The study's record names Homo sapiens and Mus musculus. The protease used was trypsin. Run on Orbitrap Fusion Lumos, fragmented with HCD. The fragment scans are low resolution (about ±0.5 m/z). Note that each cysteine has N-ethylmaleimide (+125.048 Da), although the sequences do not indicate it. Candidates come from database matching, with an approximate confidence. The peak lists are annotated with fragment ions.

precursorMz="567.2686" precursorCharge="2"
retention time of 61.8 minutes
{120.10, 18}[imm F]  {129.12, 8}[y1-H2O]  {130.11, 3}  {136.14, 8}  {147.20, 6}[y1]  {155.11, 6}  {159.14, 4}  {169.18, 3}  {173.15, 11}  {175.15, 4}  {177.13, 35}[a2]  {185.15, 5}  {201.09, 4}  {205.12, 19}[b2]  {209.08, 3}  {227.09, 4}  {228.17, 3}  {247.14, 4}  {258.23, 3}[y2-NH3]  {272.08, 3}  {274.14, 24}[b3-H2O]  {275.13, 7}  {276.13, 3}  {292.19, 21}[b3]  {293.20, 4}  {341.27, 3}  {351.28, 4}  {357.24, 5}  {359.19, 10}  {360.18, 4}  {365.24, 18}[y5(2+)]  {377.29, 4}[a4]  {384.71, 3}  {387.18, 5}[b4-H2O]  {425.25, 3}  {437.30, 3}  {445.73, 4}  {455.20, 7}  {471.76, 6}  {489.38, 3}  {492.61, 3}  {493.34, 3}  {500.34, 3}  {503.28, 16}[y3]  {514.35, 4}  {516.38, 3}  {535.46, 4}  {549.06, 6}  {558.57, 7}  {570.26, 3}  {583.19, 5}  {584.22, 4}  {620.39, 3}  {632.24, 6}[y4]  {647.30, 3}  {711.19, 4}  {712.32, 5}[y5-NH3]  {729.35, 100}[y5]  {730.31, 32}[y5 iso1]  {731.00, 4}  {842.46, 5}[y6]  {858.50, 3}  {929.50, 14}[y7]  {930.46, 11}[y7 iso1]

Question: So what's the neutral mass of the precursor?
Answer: Neutral mass = 2 × (m/z − 1.00728) = 1132.523 Da.

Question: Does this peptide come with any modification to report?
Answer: None to report.

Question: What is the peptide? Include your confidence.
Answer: GFSIPECQK
Posterior probability: 99%
Alternative assignments: n/a